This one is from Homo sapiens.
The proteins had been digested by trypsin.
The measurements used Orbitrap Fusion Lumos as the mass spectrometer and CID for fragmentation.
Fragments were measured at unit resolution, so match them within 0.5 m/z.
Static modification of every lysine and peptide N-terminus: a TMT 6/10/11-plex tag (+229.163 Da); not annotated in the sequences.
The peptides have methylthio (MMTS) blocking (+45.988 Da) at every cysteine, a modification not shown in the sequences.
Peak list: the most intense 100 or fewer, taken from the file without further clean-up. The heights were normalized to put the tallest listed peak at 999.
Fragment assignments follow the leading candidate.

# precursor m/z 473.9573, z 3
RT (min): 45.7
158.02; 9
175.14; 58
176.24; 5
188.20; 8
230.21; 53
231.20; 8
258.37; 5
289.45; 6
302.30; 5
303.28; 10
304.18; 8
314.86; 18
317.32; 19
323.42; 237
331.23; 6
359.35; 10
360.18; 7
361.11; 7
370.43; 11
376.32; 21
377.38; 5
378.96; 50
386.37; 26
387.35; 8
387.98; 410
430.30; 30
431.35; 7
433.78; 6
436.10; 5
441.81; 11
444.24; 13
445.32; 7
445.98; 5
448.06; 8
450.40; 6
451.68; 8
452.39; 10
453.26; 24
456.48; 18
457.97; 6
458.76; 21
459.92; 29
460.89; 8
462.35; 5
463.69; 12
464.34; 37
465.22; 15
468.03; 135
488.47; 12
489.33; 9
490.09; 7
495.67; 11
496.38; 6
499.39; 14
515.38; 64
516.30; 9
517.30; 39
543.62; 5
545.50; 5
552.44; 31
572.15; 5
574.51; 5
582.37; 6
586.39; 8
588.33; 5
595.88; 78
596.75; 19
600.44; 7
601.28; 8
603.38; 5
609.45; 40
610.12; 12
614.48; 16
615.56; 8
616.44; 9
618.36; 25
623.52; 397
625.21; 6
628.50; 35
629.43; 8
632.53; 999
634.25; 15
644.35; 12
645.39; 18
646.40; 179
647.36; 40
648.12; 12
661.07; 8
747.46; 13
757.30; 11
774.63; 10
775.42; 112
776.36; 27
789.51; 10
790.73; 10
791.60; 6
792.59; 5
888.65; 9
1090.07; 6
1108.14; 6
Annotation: 175.14 y(1) | 323.42 y(3) 2+ | 387.98 y(4) 2+ | 552.44 y(7) 2+ | 430.30 b(2) | 517.30 b(3) | 646.40 b(4) | 775.42 b(5) | 623.52 b(7) 2+ | 515.38 y(2)-NH3 | 628.50 y(3)-NH3 | 468.03 precursor-H2O 3+ | 431.35 b(2) 13C | 516.30 y(2)-NH3 13C | 629.43 y(3)-NH3 13C | 647.36 b(4) 13C | 776.36 b(5) 13C
First choice: SLSEEIKR
Match probability: 99%
PTMs: only the fixed ones | Molecular formula: C56[13C]8H112N14[15N]2O19 | Precursor error: +0.1 ppm | Bond coverage: 6 of 7 | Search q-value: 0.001 | Protein match: Desmoplakin (DSP, P15924) | Residues: 1404-1411 | Order not fixed by the main ion series: I6-K7